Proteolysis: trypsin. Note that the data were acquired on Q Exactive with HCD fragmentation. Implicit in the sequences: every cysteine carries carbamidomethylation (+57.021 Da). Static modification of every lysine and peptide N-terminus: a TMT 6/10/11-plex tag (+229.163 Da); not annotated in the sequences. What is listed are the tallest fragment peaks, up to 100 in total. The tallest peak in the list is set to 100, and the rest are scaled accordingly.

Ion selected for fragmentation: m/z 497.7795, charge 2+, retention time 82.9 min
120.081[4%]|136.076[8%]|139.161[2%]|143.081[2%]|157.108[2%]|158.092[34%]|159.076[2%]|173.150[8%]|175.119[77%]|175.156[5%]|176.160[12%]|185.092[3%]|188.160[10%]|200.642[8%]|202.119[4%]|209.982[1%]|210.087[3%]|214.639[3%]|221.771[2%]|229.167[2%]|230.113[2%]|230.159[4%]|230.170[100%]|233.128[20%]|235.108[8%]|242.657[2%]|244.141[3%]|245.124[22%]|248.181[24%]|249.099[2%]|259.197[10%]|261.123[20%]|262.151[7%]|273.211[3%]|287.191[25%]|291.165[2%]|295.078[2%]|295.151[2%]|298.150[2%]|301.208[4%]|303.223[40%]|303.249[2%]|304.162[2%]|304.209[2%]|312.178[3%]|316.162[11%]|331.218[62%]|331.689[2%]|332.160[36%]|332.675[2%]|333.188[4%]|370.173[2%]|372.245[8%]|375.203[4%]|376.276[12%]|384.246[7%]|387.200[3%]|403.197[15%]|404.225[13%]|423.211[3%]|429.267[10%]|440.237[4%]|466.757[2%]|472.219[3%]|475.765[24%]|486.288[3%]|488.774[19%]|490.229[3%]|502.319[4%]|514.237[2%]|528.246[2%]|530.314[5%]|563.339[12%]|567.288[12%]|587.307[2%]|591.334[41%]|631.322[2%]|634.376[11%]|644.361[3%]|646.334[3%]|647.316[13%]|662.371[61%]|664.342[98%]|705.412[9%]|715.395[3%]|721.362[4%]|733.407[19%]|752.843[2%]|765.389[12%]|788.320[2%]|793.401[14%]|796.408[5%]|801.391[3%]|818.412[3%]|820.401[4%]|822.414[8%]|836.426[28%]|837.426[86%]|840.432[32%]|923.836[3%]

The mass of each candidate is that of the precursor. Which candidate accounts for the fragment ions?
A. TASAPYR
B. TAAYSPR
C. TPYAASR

C, namely TPYAASR. Count the b and y ions that match: 4 for A, 4 for B and 11 for C.

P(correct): 0.99
Ion assignments: 136.076: immonium Y, 143.081: internal AA, 157.108: y1-H2O, 158.092: y1-NH3, 159.076: internal AS, 175.119: y1, 230.113: internal AAS, 230.170: cleaved tag, 233.128: internal PY-CO, 235.108: internal YA, 244.141: y2-H2O, 245.124: y2-NH3, 261.123: internal PY, 262.151: y2, 303.223: a1, 316.162: y3-NH3, 331.218: b1, 332.160: internal PYA, 332.675: y6++, 333.188: y3, 387.200: y4-NH3, 403.197: internal PYAA, 404.225: y4, 488.774: parent-H2O++, 490.229: internal PYAAS, 563.339: a3, 567.288: y5, 591.334: b3, 634.376: a4, 644.361: b4-H2O, 646.334: y6-H2O, 647.316: y6-NH3, 662.371: b4, 664.342: y6, 705.412: a5, 715.395: b5-H2O, 733.407: b5